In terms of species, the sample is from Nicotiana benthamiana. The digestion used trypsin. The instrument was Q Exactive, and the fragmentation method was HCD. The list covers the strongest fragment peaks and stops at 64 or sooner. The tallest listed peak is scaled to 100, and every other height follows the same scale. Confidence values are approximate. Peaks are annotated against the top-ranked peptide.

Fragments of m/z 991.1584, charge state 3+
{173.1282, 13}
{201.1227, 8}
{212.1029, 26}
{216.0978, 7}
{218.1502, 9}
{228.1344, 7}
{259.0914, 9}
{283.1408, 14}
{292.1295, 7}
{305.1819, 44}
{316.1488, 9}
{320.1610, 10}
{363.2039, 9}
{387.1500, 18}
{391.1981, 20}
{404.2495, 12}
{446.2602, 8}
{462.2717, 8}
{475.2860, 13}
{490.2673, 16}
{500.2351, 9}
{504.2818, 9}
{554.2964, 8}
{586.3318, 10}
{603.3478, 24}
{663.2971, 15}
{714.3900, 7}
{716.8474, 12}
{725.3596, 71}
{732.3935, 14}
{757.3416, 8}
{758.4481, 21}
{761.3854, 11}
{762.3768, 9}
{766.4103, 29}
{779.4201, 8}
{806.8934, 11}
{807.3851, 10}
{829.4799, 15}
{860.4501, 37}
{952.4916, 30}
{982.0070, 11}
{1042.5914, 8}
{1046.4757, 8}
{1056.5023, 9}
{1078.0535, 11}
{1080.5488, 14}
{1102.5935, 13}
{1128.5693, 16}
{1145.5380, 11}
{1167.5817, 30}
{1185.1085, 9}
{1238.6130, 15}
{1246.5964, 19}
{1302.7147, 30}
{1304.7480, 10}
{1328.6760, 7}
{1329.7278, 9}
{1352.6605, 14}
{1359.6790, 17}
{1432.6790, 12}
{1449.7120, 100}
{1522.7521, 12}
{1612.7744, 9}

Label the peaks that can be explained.
y2 +AK	218.1502
y3 +S	305.1819
y4 +V	404.2495
y5 +A	475.2860
y7 +YQ	766.4103
y8 +W	952.4916
y9 +Q	1080.5488
y10 +S	1167.5817
y11 +A	1238.6130
y12 +N	1352.6605
y13 +P	1449.7120
y13^2+	725.3596
y14 +Y	1612.7744
y14^2+	806.8934
y19^2+	1056.5023
b3 +VYG	320.1610
b4 +A	391.1981
b5 +V	490.2673
b6 +L	603.3478
b7 +E	732.3935
b8 +Q	860.4501
b12	1246.5964
b13 +L	1359.6790
b14 +Y	1522.7521
y2-17	201.1227
y13-17	1432.6790
y13-17^2+	716.8474
b7-18	714.3900
a4	363.2039
a5	462.2717
int. PN	212.1029
int. SQ	216.0978
int. GAV	228.1344
int. PNA	283.1408
int. YQ	292.1295
int. SDL	316.1488
int. PSSD	387.1500
int. PSSDL	500.2351
int. PSSDLY	663.2971

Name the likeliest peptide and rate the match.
{"VYGAVLEQPSSDLYPNASQWYQAVSAK": "near certain, 99%"}

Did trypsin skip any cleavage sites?
Zero missed sites.

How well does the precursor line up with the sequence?
theoretical_mz=991.1539; error=+4.5 ppm.

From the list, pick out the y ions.
y2, y3, y4, y5, y7, y8, y9, y10, y11, y12, y13, y14 and y19.